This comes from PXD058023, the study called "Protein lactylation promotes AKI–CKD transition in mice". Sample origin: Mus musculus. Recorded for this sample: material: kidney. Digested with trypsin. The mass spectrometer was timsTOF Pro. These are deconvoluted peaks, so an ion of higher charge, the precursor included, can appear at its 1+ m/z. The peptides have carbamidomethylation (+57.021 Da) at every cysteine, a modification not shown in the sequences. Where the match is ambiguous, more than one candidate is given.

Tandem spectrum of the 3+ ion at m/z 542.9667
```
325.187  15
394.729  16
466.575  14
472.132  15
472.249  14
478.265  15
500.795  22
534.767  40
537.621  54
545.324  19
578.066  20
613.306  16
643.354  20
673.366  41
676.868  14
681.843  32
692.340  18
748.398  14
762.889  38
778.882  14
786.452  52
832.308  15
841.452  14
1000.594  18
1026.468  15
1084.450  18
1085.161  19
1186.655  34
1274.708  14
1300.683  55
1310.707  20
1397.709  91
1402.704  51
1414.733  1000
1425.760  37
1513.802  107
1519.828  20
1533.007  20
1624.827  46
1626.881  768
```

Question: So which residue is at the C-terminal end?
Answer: Lysine [K].

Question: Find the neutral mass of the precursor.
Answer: 1625.878 Da, where the mass equals 3 times (m/z − 1.00728).

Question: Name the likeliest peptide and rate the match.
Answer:
* LVNNGEK[hydroxyisobutyryl]LEFLHK - 90%

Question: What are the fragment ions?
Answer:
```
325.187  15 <?>
394.729  16 <?>
466.575  14 <?>
472.132  15 <?>
472.249  14 <y11+++>
478.265  15 <?>
500.795  22 <y7++>
534.767  40 <?>
537.621  54 <?>
545.324  19 <?>
578.066  20 <?>
613.306  16 <?>
643.354  20 <?>
673.366  41 <y5>
676.868  14 <?>
681.843  32 <?>
692.340  18 <?>
748.398  14 <y12-H2O++>
762.889  38 <?>
778.882  14 <?>
786.452  52 <y6>
832.308  15 <?>
841.452  14 <b7>
1000.594  18 <y7>
1026.468  15 <?>
1084.450  18 <?>
1085.161  19 <?>
1186.655  34 <y9>
1274.708  14 <?>
1300.683  55 <y10>
1310.707  20 <?>
1397.709  91 <y11-NH3>
1402.704  51 <?>
1414.733  1000 <y11>
1425.760  37 <?>
1513.802  107 <y12>
1519.828  20 <?>
1533.007  20 <?>
1624.827  46 <?>
1626.881  768 <precursor>
```